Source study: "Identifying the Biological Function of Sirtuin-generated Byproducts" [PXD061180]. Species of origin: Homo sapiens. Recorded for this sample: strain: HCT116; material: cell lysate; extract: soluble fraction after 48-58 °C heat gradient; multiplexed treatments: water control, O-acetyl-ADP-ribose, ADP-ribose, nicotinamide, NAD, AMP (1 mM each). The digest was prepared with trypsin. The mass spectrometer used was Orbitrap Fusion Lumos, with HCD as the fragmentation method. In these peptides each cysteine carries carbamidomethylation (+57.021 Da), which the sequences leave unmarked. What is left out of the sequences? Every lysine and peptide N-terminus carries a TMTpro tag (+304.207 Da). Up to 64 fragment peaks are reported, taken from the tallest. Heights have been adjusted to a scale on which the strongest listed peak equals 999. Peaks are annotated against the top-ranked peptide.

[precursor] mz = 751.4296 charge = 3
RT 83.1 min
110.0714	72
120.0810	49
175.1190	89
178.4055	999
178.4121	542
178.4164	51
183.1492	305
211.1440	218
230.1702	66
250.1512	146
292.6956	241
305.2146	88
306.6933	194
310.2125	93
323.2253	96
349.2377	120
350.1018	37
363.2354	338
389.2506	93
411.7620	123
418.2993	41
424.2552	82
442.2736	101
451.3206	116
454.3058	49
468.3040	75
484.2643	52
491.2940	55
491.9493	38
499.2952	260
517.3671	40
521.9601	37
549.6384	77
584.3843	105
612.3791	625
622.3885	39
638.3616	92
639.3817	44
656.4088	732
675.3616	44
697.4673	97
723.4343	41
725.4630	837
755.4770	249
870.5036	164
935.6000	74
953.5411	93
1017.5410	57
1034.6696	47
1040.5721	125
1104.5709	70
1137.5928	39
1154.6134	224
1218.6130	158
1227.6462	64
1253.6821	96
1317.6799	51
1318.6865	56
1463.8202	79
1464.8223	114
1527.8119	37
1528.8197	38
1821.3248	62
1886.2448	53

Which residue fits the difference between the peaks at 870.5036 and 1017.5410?
Gap: 147.0374 | Match: methionine (M) with oxidation | Residue mass: 147.0354

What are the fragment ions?
175.1190 (y(1) +R) | 389.2506 (y(3) +LT) | 656.4088 (y(6) +PGI) | 755.4770 (y(7) +V) | 870.5036 (y(8) +D) | 1017.5410 (y(9) +M(+15.99)) | 1104.5709 (y(10) +S) | 1218.6130 (y(11) +N) | 1317.6799 (y(12) +V) | 1527.8119 (y(14) +PL) | 442.2736 (b(1) +H) | 499.2952 (b(2) +G) | 250.1512 (b(2)^2) | 612.3791 (b(3) +L) | 306.6933 (b(3)^2) | 725.4630 (b(4) +I) | 363.2354 (b(4)^2) | 411.7620 (b(5)^2 +P) | 935.6000 (b(6) +L) | 468.3040 (b(6)^2) | 1034.6696 (b(7) +V) | 639.3817 (y(6)-NH3) | 953.5411 (y(9)-CH4SO) | 1040.5721 (y(10)-CH4SO) | 1154.6134 (y(11)-CH4SO) | 1253.6821 (y(12)-CH4SO) | 1463.8202 (y(14)-CH4SO) | 584.3843 (a(3)) | 697.4673 (a(4)) | 183.1492 (int. IP-CO) | 211.1440 (int. IP) | 310.2125 (int. PLV) | 350.1018 (int. SM(+15.99)D) | 424.2552 (int. PLVN) | 110.0714 (imm. H) | 305.2146 (whole tag) | 1318.6865 (y(12) isotope) | 1464.8223 (y(14)-CH4SO isotope) | 1528.8197 (y(14) isotope)

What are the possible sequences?
HGLIPLVNSM(+15.99)DVPGILTR, probability 0.99

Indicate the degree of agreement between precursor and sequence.
The m/z calculates to 751.4300, so the error is -0.6 ppm.